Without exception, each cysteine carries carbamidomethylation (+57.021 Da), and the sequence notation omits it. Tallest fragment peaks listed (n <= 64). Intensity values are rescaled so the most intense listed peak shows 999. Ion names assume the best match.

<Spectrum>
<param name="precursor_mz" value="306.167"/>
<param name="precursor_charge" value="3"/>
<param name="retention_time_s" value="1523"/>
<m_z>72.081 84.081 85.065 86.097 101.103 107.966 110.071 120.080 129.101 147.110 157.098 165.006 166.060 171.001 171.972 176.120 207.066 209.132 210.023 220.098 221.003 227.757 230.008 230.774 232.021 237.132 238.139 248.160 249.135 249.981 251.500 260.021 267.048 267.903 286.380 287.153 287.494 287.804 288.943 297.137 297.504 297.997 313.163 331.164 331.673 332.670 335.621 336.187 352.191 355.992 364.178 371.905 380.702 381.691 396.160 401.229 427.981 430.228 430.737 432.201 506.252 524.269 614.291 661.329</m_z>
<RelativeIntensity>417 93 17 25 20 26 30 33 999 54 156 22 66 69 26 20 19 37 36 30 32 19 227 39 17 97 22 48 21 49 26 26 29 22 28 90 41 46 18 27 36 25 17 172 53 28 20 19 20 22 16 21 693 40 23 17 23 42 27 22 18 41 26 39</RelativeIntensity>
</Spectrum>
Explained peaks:
ion	m/z
y1	147.110
y2	248.160
y4	524.269
y5	661.329
y5++	331.164
y6++	380.702
b2	157.098
y4-H2O	506.252
a2	129.101
int VH	237.132
imm V	72.081
imm K-NH3	84.081
imm H	110.071
imm F	120.080
Likeliest peptide: GVVHEFTK
Conf.: very high, 99%
Modified residues: none
Matched intensity: 63%
Bond coverage: 5 of 7
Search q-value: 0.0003
Measured neutral mass: 915.479 Da

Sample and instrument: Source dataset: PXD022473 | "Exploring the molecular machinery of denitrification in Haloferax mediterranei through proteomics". The sample comes from Haloferax mediterranei ATCC 33500. Recorded for this sample: strain: R-4 (ATCC 33500); material: membrane fraction (detergent micelles); genotype: wild type; treatment: anaerobic with 50 mM nitrate (denitrifying); time: 6 days anaerobic incubation; medium: 20% salt water with 0.5% yeast extract; extract: Triton X-100 solubilised membrane proteins; method: reversed-phase peptide LC, positive ESI QTOF, Auto MS/MS. The digesting enzyme was trypsin. How were the ions fragmented? By CID.